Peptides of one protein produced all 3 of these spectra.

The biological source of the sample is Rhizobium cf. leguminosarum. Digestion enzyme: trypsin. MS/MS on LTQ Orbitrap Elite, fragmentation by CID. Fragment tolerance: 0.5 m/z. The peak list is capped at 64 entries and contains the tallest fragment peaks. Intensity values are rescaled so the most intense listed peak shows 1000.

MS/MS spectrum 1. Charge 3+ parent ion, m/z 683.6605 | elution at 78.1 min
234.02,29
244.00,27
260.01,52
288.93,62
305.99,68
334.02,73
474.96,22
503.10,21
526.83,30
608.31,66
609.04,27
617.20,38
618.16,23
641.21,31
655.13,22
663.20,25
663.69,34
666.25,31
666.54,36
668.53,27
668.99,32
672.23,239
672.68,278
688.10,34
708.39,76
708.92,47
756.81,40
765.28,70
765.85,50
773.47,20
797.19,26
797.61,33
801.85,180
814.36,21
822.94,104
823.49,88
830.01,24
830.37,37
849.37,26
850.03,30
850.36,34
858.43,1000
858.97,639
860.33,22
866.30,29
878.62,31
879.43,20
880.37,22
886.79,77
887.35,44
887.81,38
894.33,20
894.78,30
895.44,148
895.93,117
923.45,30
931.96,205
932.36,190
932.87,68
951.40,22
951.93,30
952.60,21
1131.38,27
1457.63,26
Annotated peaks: 858.43 [y15^2], 672.68 [y11^2], 931.96 [y16^2], 895.44 [b15^2], 822.94 [y14^2], 708.39 [y12^2], 334.02 [b2], 608.31 [y10^2], 617.20 [b5-NH3], 641.21 [y5], 951.93 [b16^2], 526.83 [y9^2]
Leading candidate: WFADNAEYGQLLHEDLK (prob. 0.99)

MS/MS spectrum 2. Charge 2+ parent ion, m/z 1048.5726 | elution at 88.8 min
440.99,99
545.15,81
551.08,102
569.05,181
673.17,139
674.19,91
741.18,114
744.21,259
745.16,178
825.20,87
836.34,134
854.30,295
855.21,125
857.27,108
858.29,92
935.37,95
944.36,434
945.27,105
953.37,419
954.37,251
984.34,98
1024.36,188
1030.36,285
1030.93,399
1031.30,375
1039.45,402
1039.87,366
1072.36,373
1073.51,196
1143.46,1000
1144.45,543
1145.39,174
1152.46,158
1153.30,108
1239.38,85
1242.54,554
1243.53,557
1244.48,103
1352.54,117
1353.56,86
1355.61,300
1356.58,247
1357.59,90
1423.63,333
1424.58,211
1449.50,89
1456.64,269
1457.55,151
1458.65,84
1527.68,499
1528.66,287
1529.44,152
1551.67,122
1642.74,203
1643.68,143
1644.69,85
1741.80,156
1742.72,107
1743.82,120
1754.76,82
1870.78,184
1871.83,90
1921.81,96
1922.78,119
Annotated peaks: 1143.46 [y10], 1242.54 [y11], 1144.45 [y10 M+1], 1527.68 [y14], 944.36 [y8], 953.37 [b9], 1039.45 [precursor-H2O^2], 1072.36 [y9], 1423.63 [b14], 1355.61 [y12], 854.30 [b8], 1528.66 [y14 M+1], 1456.64 [y13], 744.21 [y6], 954.37 [b9 M+1], 1356.58 [y12 M+1], 1424.58 [b14 M+1], 1642.74 [y15], 1073.51 [y9 M+1], 1024.36 [b10], 1870.78 [y17], 569.05 [b5], 1152.46 [b11], 1741.80 [y16], 1457.55 [y13 M+1], 1643.68 [y15 M+1], 673.17 [y5], 836.34 [b8-H2O], 855.21 [b8 M+1], 1551.67 [b15], 1922.78 [b18 M+1], 1352.54 [b13], 741.18 [b7], 857.27 [y7], 1153.30 [b11 M+1], 1742.72 [y16 M+1], 945.27 [y8 M+1], 551.08 [b5-H2O], 984.34 [y18^2], 1921.81 [b18], 935.37 [b9-H2O], 1871.83 [y17 M+1], 1353.56 [b13 M+1], 1239.38 [b12], 545.15 [y4]
Leading candidate: KPEVDATLVAQSIAQQLER (prob. 0.99)

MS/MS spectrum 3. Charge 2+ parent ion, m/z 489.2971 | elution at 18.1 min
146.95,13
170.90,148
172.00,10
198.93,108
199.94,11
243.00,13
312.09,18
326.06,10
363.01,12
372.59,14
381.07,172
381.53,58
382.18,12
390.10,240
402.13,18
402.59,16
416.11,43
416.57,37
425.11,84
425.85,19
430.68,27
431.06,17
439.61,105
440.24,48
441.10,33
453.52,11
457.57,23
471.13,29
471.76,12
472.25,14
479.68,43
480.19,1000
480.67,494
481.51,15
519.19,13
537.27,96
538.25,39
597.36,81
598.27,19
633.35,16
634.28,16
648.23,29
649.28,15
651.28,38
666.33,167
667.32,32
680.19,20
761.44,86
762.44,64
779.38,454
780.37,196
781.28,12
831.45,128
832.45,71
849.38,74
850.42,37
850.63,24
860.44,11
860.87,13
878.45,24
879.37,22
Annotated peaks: 480.19 [precursor-H2O^2], 779.38 [y6], 390.10 [y6^2], 780.37 [y6 M+1], 381.07 [y3], 666.33 [y5], 831.45 [b7], 198.93 [b2], 439.61 [y7^2], 537.27 [y4], 761.44 [y6-H2O], 597.36 [b5], 832.45 [b7 M+1], 538.25 [y4 M+1], 667.32 [y5 M+1], 648.23 [y5-H2O], 430.68 [y7-H2O^2], 878.45 [y7], 598.27 [b5 M+1]
Leading candidate: VVIERPHK (prob. 0.99)

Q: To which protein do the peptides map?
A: Small ribosomal subunit protein uS3 (rpsC, B5ZYU1, Rhizobium leguminosarum).

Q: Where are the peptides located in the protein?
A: WFADNAEYGQLLHEDLK (22-38), VVIERPHK (55-62), KPEVDATLVAQSIAQQLER (108-126).

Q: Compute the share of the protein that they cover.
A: Of the 243 residues in the protein, the peptides cover 44, or 18%.